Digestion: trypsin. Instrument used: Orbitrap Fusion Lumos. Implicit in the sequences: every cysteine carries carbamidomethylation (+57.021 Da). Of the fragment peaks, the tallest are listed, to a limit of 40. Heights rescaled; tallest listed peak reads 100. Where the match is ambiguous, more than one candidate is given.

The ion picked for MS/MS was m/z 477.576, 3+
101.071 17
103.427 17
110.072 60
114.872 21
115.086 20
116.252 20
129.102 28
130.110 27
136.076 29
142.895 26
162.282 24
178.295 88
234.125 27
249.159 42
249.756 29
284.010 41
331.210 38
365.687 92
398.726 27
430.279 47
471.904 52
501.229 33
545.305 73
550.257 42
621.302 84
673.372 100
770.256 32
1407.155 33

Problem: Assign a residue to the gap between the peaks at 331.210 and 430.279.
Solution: Subtraction gives 99.069, which matches the residue mass of valine (V) (99.068).

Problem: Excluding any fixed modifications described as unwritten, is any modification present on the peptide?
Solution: None.

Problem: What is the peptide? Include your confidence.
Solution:
  YRTEAHQDVVGR	99%

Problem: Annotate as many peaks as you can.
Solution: y6 at 673.372 | b5 at 621.302 | y5 at 545.305 | immonium H at 110.072 | parent-NH3³⁺ at 471.904 | y4 at 430.279 | b4 at 550.257 | y3 at 331.210 | b8²⁺ at 501.229 | immonium Y at 136.076 | immonium Q at 101.071

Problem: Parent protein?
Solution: RNA cytidine acetyltransferase (NAT10, Q9H0A0), residues 171 to 182.

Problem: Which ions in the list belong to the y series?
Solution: y3, y4, y5 and y6.

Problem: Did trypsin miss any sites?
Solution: Cleavage did not occur after R2; the total is 1.